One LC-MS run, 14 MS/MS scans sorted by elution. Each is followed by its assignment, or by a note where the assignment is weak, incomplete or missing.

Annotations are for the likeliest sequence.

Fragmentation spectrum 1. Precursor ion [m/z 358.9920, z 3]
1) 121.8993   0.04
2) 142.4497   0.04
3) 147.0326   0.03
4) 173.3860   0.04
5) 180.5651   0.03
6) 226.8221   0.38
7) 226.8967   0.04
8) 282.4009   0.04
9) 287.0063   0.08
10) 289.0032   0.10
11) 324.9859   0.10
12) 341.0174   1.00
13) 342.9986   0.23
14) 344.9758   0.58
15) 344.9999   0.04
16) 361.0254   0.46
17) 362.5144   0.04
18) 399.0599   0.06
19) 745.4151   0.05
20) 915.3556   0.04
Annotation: no assignments
Likeliest peptide: unidentified
Neutral mass: 1073.954 Da

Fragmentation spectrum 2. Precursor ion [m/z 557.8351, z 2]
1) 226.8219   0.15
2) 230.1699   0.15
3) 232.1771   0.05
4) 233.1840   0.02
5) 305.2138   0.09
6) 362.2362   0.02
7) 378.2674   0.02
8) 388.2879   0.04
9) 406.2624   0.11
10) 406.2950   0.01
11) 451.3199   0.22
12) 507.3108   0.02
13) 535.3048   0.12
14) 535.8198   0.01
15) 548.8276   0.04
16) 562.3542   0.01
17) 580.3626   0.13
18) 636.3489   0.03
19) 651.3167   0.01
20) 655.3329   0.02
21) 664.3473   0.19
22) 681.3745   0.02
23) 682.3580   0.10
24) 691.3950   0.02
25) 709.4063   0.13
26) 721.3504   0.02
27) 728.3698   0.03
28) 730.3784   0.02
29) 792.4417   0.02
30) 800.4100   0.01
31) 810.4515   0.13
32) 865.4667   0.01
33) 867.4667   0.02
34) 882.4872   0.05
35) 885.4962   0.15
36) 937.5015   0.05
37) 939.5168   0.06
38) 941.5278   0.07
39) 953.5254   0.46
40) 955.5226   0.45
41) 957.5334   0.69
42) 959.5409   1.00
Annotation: no assignments
Likeliest peptide: unidentified
Neutral mass: 1113.656 Da

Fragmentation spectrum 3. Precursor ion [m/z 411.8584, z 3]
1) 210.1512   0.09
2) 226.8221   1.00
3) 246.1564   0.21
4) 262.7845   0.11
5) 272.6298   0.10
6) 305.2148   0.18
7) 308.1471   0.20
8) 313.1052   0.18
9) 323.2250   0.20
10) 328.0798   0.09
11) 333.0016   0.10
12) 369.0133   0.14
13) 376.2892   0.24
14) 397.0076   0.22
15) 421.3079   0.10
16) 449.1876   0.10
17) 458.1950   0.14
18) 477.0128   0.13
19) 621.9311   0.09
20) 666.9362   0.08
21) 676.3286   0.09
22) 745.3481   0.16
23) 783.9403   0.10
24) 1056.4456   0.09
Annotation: no assignments
Likeliest peptide: no peptide assigned
Neutral mass: 1232.553 Da

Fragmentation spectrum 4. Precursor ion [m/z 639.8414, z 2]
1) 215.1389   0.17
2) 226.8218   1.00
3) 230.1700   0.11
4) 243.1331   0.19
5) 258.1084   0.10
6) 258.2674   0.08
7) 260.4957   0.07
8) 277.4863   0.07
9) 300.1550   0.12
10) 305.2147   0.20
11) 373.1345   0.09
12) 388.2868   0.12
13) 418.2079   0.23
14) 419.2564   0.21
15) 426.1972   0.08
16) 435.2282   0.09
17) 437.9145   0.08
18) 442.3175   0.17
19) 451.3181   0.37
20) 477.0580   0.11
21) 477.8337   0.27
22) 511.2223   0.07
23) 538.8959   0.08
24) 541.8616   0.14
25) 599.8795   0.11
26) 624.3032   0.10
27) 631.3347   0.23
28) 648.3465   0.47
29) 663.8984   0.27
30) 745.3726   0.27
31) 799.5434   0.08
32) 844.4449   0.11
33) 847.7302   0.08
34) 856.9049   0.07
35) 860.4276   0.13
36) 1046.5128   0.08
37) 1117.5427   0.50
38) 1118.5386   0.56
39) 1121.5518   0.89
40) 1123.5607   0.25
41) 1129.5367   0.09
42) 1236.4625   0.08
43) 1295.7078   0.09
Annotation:
648.3465	y5+
745.3726	b4+
631.3347	b3+
418.2079	y3-NH3+
419.2564	b1+
305.2147	cleaved tag
860.4276	y7+
844.4449	b5+
435.2282	y3+
426.1972	PDNV internal
Likeliest peptide: [+304.2071]-NPDNVPYR (very weak, 25%)
Neutral mass: 1277.668 Da

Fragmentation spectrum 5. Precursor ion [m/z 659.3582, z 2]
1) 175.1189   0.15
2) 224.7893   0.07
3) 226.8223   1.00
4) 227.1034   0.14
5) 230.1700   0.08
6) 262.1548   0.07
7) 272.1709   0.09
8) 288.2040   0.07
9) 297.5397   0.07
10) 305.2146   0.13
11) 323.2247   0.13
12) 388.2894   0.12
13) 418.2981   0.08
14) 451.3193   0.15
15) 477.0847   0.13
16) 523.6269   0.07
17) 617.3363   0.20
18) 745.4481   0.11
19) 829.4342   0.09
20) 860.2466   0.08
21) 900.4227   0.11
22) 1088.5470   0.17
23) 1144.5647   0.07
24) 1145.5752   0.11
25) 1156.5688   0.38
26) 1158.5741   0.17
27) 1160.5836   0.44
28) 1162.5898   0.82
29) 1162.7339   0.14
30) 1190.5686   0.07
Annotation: no assignments
Likeliest peptide: no peptide assigned
Neutral mass: 1316.702 Da

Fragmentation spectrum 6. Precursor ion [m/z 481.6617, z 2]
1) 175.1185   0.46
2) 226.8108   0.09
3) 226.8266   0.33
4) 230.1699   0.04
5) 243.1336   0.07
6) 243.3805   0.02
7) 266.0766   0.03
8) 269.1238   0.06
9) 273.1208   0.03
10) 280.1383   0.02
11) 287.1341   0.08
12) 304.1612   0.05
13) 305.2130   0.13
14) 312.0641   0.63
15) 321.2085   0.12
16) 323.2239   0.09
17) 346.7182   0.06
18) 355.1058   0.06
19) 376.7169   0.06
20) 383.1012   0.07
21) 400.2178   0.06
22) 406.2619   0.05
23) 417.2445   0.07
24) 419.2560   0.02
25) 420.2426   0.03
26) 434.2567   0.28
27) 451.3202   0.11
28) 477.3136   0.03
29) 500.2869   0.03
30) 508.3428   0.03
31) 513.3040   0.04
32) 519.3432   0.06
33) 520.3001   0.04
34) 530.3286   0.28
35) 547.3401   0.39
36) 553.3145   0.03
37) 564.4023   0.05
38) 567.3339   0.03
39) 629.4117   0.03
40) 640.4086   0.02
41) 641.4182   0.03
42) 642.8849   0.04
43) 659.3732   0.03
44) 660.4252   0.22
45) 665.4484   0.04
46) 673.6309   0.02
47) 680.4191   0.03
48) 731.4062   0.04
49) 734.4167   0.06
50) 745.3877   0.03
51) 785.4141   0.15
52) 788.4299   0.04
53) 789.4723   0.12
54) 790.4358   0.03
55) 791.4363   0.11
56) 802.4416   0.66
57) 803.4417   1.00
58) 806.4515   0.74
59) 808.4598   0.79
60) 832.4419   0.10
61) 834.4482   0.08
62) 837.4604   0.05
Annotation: no assignments
Likeliest peptide: unknown
Neutral mass: 961.309 Da

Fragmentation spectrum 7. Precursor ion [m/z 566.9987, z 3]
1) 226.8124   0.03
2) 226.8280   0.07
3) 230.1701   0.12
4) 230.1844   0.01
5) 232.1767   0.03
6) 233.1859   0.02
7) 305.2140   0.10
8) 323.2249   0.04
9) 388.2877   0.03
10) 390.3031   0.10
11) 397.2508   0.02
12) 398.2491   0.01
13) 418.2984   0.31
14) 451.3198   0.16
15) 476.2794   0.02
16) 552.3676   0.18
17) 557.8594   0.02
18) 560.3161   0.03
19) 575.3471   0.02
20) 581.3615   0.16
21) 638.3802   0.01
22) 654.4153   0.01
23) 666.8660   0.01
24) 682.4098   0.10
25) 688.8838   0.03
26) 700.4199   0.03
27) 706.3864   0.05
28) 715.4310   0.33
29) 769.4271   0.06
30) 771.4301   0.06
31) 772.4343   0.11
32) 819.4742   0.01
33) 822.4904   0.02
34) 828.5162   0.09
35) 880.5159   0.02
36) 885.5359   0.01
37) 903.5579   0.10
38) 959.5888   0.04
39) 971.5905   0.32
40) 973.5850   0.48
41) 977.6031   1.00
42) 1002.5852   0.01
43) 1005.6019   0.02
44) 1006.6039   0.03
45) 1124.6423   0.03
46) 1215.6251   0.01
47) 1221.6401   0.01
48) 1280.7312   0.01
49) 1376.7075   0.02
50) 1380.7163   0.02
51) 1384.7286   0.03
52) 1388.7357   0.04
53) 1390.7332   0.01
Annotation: no assignments
Likeliest peptide: no confident match
Neutral mass: 1697.974 Da

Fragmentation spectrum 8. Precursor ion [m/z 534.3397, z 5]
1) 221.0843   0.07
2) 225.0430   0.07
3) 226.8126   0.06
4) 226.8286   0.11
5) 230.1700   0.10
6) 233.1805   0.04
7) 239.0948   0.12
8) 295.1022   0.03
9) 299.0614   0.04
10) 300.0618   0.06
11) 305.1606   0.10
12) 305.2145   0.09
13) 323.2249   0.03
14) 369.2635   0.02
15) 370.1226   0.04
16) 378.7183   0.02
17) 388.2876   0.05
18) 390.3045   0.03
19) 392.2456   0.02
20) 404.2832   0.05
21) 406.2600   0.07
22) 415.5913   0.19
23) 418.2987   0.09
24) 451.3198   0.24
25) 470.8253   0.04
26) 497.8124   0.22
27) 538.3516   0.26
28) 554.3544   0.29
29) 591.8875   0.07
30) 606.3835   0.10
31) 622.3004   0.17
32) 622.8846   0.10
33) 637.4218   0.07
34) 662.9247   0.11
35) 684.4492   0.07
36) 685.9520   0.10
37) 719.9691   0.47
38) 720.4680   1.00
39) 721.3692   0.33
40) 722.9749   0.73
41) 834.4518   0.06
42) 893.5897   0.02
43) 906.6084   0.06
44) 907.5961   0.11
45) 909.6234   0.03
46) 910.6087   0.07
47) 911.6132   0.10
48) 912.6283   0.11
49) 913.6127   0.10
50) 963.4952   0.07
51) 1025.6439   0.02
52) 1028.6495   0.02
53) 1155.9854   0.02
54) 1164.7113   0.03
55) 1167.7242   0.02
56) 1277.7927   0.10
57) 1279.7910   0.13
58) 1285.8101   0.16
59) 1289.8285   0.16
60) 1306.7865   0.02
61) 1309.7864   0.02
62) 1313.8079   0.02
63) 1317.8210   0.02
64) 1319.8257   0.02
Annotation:
554.3544	b4++
451.3198	y1+
497.8124	b3++
415.5913	b5+++
662.9247	y6++
622.8846	b5++
606.3835	y5++
305.2145	cleaved tag
369.2635	b1++
Likeliest peptide: [+304.2071]-K[+304.2071]QEIHVLVDK[+304.2071]NK[+304.2071] (weak, 45%); or [+304.2071]-K[+304.2071]QEIHVIVDK[+304.2071]NK[+304.2071] (very weak, 25%)
Neutral mass: 2666.662 Da

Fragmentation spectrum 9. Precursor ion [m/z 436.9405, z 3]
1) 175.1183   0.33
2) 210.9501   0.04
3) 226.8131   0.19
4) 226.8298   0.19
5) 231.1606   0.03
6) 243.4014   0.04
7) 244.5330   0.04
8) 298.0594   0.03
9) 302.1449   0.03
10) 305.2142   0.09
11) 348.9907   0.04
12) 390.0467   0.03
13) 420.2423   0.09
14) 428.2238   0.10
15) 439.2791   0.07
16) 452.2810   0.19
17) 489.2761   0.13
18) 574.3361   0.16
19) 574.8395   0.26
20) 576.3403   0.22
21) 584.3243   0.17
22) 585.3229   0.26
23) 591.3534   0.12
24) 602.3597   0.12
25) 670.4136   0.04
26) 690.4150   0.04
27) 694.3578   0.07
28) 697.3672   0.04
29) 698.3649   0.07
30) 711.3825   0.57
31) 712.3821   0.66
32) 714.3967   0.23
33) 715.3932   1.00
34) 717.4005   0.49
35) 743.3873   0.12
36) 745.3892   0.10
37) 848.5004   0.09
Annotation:
175.1183	y1+
489.2761	y5+
591.3534	b2-NH3+
602.3597	y6+
848.5004	y8+
305.2142	cleaved tag
439.2791	b5++
231.1606	b1++
302.1449	y3-NH3+
Likeliest peptide: [+304.2071]-RFVIGLGSR (strong, 90%)
Neutral mass: 1307.800 Da; Residues the ladder does not order: F2-V3, L6-S8

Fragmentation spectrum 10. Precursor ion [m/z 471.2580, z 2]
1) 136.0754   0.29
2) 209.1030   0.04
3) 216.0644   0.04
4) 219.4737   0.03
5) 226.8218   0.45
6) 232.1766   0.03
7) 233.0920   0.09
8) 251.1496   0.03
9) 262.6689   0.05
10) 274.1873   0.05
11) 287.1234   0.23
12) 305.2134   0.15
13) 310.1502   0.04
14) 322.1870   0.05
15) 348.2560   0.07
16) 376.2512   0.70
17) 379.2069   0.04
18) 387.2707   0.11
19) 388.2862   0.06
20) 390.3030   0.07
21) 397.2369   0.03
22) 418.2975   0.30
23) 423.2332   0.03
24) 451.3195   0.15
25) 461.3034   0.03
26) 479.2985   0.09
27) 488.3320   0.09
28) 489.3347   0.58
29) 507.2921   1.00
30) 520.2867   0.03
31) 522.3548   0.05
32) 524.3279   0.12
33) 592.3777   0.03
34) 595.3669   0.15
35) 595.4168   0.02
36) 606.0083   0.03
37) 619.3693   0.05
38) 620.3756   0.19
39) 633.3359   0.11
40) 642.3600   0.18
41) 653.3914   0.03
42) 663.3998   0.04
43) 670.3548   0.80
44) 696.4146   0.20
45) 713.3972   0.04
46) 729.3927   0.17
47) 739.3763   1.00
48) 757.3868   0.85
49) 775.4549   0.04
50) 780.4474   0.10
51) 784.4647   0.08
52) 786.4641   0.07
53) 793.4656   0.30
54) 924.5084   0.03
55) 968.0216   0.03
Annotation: no assignments
Likeliest peptide: no reliable match
Neutral mass: 940.501 Da
Seems to contain ions of: [+304.2071]-IAMPTAHLVR, 3+, precursor 471.62. Ions: y2+ 274.1873, y3+ 387.2707, b2+ 489.3347, y4+ 524.3279, y5+ 595.3669, b3+ 620.3756, y6+ 696.4146, y7+ 793.4656, y8+ 924.5084

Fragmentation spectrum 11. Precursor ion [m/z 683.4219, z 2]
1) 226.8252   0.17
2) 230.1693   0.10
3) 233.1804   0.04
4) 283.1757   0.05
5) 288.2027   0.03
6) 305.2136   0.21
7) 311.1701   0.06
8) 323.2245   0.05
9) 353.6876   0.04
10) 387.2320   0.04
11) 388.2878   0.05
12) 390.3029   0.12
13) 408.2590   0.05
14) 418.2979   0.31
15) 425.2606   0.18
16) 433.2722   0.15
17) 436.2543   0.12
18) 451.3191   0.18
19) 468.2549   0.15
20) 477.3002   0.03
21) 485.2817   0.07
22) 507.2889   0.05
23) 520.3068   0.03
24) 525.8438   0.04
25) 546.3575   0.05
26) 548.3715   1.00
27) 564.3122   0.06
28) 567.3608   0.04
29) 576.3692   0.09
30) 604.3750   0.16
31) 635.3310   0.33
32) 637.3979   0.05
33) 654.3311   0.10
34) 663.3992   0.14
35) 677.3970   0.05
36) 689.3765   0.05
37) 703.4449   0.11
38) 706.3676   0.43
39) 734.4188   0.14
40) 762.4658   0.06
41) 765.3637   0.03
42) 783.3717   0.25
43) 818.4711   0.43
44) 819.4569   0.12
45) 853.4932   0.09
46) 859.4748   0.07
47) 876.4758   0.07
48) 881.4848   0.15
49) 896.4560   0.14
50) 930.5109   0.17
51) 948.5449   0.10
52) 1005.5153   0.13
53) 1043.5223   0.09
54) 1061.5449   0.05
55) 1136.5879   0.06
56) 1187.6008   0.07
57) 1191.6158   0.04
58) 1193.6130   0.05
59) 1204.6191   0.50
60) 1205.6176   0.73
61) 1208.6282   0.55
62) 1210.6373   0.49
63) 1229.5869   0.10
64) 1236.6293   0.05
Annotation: no assignments
Likeliest peptide: unidentified
Neutral mass: 1364.829 Da
Seems to contain ions of: [+304.2071]-QSDALGEFIENDHLR, 3+, precursor 683.35. Ions: y2+ 288.2027, y3+ 425.2606, b2+ 520.3068, b3+ 635.3310, y5+ 654.3311, b4+ 706.3676, y6+ 783.3717, b5+ 819.4569, b6+ 876.4758, y7+ 896.4560, b7+ 1005.5153, y8+ 1043.5223, y10+ 1229.5869

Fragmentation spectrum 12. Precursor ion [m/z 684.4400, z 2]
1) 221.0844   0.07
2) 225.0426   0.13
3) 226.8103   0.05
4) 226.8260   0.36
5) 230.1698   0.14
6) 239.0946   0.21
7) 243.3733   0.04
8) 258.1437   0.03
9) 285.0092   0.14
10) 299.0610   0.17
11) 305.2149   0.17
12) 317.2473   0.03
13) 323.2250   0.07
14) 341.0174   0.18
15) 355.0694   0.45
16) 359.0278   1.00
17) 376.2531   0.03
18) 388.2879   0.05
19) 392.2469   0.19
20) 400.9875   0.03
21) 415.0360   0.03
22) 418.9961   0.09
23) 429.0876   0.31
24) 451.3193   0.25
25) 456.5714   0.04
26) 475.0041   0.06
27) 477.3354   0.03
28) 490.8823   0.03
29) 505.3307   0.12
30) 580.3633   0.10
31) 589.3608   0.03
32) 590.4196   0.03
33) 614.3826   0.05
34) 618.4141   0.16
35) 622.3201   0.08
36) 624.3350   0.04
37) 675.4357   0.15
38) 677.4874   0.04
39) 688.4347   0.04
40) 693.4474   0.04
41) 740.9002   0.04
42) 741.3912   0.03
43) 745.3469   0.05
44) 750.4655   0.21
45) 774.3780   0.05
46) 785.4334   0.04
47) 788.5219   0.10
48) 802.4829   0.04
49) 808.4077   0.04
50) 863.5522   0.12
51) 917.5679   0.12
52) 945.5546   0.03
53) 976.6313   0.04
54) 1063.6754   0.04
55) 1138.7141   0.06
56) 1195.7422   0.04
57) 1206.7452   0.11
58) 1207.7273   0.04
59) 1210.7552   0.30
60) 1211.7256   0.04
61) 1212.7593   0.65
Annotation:
451.3193	y1+
750.4655	y4+
392.2469	b1+
305.2149	cleaved tag
618.4141	b3+
675.4357	b4+
917.5679	b6+
505.3307	b2+
863.5522	y5+
580.3633	y2+
788.5219	b5+
693.4474	y3+
976.6313	y6+
590.4196	a3+
477.3354	a2+
Likeliest peptide: [+304.2071]-SLLGLEK[+304.2071] (strong, 90%)
Neutral mass: 1366.865 Da; Residues the ladder does not order: none

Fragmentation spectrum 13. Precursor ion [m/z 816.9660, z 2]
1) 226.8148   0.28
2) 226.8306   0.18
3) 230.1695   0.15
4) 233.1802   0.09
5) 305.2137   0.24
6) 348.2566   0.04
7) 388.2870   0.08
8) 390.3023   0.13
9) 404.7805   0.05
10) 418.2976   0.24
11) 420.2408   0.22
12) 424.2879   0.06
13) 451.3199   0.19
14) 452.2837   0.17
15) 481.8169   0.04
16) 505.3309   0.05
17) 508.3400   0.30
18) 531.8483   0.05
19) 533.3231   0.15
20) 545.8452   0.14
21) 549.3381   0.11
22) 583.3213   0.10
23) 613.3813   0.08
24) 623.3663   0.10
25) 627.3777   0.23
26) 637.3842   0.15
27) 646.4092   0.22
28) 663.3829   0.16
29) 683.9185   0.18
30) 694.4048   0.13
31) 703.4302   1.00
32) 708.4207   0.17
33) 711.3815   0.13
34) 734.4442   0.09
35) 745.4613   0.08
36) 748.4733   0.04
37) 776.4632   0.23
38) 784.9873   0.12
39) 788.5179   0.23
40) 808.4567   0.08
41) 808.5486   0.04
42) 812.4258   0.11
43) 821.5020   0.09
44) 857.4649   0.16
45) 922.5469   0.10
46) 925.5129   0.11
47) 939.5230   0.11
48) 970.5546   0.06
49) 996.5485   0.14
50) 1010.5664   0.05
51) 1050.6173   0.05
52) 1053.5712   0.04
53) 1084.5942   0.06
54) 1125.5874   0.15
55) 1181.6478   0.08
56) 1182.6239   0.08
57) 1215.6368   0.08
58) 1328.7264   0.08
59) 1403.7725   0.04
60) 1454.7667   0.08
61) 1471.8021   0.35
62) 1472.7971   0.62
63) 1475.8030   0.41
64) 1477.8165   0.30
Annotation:
508.3400	y2+
305.2137	cleaved tag
418.2976	b1+
776.4632	b4+
451.3199	y1+
857.4649	y5+
663.3829	b3+
1125.5874	b7+
694.4048	y4+
390.3023	a1+
549.3381	b2+
939.5230	b5+
623.3663	y3+
1182.6239	b8+
808.4567	precursor-NH3++
1215.6368	y8+
970.5546	y6+
1084.5942	y7+
1010.5664	b6+
748.4733	a4+
Likeliest peptide: [+304.2071]-IMNLYADGK[+304.2071] (very strong, 99%)
Neutral mass: 1631.917 Da; Residues the ladder does not order: none

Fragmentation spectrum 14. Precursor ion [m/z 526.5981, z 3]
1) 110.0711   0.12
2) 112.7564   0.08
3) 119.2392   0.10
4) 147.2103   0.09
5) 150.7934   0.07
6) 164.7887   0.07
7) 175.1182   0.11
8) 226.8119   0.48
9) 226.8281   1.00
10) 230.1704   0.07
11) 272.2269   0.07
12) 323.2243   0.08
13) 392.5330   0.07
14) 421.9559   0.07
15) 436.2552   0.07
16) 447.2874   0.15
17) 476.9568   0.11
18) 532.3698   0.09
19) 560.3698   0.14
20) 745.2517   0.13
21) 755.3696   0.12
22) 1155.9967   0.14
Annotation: no assignments
Likeliest peptide: unknown
Neutral mass: 1576.772 Da

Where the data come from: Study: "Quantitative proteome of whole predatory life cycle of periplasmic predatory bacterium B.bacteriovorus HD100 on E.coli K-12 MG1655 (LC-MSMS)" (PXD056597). Taxonomy: Bdellovibrio bacteriovorus HD100. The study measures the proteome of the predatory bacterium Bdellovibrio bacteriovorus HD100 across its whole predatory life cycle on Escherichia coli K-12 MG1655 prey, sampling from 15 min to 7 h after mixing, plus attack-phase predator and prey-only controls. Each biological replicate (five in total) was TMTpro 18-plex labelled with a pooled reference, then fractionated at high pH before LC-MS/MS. Experimental condition: strain: HD100 and K-12 MG1655; material: cell pellet; genotype: wild type; medium: Ca/HEPES buffer. Cleaved with trypsin. Tandem mass spectra were obtained on Orbitrap Fusion Lumos.